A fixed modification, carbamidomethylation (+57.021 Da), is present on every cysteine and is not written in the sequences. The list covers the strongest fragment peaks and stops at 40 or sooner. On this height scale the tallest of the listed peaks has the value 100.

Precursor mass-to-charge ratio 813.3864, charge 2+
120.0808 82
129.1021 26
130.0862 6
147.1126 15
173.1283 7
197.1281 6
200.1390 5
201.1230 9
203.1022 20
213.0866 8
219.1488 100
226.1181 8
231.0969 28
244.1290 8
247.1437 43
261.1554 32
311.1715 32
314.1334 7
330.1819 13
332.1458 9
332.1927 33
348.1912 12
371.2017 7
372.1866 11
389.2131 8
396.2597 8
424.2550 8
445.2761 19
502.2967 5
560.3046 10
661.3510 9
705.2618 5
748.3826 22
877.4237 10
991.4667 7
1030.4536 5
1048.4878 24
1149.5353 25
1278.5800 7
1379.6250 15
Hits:
#1 FVTETGNESTDIANK | 99%
Molecular formula: C68H108N18O28; Theoretical neutral mass: 1624.7580 Da; Measured neutral mass: 1624.758 Da
Matched peaks:
120.0808 82 immonium F
129.1021 26 y1-H2O
130.0862 6 y1-NH3
147.1126 15 y1
173.1283 7 internal-VT-CO
197.1281 6 ?
200.1390 5 ?
201.1230 9 internal-VT
203.1022 20 internal-TE-CO
213.0866 8 internal-TE-H2O
219.1488 100 a2
226.1181 8 ?
231.0969 28 internal-TE
244.1290 8 y2-NH3
247.1437 43 b2
261.1554 32 y2
311.1715 32 ?
314.1334 7 internal-TET-H2O
330.1819 13 b3-H2O
332.1458 9 internal-TET
332.1927 33 y3
348.1912 12 b3
371.2017 7 ?
372.1866 11 ?
389.2131 8 ?
396.2597 8 ?
424.2550 8 ?
445.2761 19 y4
502.2967 5 ?
560.3046 10 y5
661.3510 9 y6
705.2618 5 ?
748.3826 22 y7
877.4237 10 y8
991.4667 7 y9
1030.4536 5 ?
1048.4878 24 y10
1149.5353 25 y11
1278.5800 7 y12
1379.6250 15 y13

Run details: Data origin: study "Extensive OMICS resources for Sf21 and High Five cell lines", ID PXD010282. The study covers Spodoptera frugiperda and Trichoplusia ni. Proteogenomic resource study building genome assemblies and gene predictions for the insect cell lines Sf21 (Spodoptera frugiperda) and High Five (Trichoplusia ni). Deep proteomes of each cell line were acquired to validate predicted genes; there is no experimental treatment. Sample conditions: strain: Sf21; material: cells; extract: tryptic peptides, high pH reversed-phase prefractionated; method: MaxQuant Andromeda peak list, HCD FTMS. The protease here was trypsin. Fragment peaks have been charge-reduced to 1+ wherever their charge could be determined.